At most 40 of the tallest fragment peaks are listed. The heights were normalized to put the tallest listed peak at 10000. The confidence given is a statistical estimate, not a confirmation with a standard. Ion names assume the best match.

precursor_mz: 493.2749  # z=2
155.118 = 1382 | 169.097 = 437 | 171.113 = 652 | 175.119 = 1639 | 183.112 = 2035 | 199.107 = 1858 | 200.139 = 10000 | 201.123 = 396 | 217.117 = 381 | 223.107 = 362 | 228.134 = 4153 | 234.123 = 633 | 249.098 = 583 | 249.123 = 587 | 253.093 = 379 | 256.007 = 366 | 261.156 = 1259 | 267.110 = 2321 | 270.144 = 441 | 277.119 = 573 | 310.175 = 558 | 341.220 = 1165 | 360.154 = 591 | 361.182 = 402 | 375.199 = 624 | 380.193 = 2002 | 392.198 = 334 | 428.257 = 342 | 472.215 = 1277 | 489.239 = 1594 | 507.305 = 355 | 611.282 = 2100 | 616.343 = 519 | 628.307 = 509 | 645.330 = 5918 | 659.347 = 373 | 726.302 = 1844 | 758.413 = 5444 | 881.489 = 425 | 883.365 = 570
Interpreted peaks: {"171.11": "internal-IG", "200.14": "a2", "228.13": "b2", "261.16": "y3", "341.22": "b3", "375.20": "y4", "472.22": "y5-17", "489.24": "y5", "628.31": "y7-17", "645.33": "y7", "758.41": "y8"}
Putative peptide: NLIGVNNGGK
Probability correct: 0.99
Formula: C41H72N14O14 | Precursor mass error: +0.0 ppm | Matched intensity: 57% | Bond coverage: 5 of 9 | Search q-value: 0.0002 | Protein: DUF1302 domain-containing protein (PA3923, Q9HX90) | Organism: Pseudomonas aeruginosa

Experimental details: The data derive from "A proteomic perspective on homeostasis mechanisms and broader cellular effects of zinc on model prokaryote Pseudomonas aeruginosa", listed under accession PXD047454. Taxonomy: Pseudomonas aeruginosa PAO1. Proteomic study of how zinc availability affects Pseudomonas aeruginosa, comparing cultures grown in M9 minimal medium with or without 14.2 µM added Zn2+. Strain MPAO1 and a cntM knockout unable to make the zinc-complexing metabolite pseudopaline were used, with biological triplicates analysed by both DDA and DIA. Recorded for this sample: material: cells; medium: M9 minimal medium; time: 16 h (mid-log phase). Proteolytic enzyme: trypsin. Spectrometer: Q Exactive.